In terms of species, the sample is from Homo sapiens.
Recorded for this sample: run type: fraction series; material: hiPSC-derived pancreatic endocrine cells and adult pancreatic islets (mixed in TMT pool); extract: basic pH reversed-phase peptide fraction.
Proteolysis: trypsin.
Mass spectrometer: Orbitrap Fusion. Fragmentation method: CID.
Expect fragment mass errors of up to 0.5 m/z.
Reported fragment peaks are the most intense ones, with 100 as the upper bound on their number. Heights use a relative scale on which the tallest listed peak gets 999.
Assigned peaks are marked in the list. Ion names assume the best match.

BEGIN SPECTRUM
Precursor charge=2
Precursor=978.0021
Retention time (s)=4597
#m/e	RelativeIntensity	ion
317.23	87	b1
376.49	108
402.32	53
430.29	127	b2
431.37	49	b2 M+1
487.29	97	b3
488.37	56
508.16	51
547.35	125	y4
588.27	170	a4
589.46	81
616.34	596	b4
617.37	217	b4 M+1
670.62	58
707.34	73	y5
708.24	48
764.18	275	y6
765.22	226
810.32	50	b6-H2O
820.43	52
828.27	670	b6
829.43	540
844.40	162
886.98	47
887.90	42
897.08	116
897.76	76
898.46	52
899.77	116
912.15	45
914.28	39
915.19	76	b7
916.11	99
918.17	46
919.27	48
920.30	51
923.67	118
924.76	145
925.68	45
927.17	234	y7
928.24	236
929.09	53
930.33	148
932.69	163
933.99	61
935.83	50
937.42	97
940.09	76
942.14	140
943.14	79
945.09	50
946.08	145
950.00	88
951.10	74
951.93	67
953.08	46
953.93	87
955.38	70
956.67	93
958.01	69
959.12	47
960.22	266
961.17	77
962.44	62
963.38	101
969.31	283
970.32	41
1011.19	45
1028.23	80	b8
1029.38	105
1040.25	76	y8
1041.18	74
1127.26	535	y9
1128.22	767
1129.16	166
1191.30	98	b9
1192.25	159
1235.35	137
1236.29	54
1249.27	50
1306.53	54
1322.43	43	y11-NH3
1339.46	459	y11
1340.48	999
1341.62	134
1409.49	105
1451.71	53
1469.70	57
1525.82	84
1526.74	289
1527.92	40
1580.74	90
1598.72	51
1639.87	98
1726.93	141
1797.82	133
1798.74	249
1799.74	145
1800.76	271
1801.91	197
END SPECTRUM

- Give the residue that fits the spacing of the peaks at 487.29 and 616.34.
  The match is glutamate (E): gap 129.05, residue mass 129.04.

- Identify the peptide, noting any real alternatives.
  {"[TMT6plex]-SIGEPDSLYGC[Carbamidomethyl]GGGK[TMT6plex]": "secure, 99%"}

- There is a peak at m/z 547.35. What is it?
  It is y4 at m/z 547.35: the last 4 residues (GGGK), charge 1+.